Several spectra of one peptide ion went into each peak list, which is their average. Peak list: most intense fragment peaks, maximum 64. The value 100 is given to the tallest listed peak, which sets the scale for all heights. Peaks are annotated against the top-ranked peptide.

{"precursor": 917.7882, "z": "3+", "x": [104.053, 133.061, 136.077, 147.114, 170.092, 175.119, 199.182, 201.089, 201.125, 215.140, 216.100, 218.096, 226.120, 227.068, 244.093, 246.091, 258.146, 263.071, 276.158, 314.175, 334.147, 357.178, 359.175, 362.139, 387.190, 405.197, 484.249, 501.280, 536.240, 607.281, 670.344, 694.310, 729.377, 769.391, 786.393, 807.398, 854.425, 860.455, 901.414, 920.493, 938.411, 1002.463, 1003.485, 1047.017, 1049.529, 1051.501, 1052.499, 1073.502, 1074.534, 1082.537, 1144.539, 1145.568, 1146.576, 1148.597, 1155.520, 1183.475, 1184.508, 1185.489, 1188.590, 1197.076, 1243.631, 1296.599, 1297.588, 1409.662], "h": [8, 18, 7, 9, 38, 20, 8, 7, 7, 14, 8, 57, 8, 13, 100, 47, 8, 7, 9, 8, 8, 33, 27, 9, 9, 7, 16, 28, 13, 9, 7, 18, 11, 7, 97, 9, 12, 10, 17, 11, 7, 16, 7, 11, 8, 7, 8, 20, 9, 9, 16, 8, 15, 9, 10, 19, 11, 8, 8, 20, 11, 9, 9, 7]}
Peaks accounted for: 147.114 y(1) | 276.158 y(2) | 405.197 y(3) | 536.240 y(4) | 607.281 y(5) | 694.310 y(6) | 807.398 y(7) | 920.493 y(8) | 1049.529 y(9) | 1148.597 y(10) | 244.093 b(2) | 357.178 b(3) | 670.344 b(6) | 1145.568 b(11) | 258.146 y(2)-H2O | 387.190 y(3)-H2O | 227.068 b(2)-NH3 | 216.100 a(2) | 314.175 internal IEA | 334.147 internal M[Oxidation]SV | 104.053 imm M
Top hit: DQIIEAVAAM[Oxidation]SVMD[Methyl]VVELISAMEEK (0.75); or DQIIEAVAAMSVM[Oxidation]D[Methyl]VVELISAMEEK (0.20)
Same sequence; the site is what is uncertain.
Protein match: Large ribosomal subunit protein bL12 (rplL, P0A7K2); Position in protein: 6-30; Species: Escherichia coli

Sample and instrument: Organism(s): Escherichia coli. Fragmentation was carried out by HCD.